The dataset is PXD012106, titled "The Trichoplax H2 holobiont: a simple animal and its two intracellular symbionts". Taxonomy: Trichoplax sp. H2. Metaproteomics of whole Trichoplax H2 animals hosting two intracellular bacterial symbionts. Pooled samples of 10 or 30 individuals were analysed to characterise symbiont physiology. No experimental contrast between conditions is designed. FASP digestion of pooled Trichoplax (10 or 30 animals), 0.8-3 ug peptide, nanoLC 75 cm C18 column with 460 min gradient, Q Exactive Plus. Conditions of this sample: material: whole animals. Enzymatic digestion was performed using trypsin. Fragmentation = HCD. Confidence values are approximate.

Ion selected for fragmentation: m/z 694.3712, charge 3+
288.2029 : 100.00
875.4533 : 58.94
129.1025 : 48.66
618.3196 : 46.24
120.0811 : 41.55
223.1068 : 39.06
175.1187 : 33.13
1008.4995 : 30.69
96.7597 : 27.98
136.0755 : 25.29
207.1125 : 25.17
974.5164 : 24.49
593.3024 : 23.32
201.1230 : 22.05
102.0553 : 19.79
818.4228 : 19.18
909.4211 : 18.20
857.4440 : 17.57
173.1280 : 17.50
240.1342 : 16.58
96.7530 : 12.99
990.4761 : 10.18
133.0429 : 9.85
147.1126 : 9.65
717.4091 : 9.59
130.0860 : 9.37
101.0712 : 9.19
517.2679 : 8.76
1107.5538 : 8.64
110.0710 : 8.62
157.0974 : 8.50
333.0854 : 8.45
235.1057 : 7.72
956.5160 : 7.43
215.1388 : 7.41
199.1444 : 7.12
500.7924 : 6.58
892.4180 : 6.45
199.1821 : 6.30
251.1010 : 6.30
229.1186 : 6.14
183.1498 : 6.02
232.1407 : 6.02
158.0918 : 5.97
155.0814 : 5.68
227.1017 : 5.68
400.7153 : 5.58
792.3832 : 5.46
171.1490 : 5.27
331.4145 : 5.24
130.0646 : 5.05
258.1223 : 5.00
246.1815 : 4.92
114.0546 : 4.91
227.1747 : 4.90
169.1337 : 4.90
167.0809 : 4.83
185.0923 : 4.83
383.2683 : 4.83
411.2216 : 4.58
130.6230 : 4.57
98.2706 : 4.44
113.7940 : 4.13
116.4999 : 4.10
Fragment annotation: {"129.10": "int. VG-CO", "136.08": "imm. Y", "157.10": "int. VG", "158.09": "y1-NH3", "171.15": "int. VV-CO", "173.13": "int. TV-CO", "175.12": "y1", "199.14": "int. VV", "201.12": "int. TV", "215.14": "int. IT", "223.11": "a2", "229.12": "int. DI", "251.10": "b2", "288.20": "y2", "400.72": "y7-H2O^2+", "517.27": "y4", "618.32": "y5", "818.42": "y7", "857.44": "y8-H2O", "875.45": "y8", "892.42": "b8-NH3", "909.42": "b8", "956.52": "y9-H2O", "974.52": "y9", "990.48": "b9-H2O", "1008.50": "b9", "1107.55": "b10"}
Shortlist:
1. SYDSNKITVVVGTVTNDIR (confidence 0.90)
Modified residues: none
Elemental formula: C89H149N25O32
Monoisotopic mass: 2080.0800 Da
Explained intensity: 63%
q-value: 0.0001
Observed mass: 2080.092 Da
Stretches of unproven order: S1-Y2, D3-T8, T13-V14, N16-D17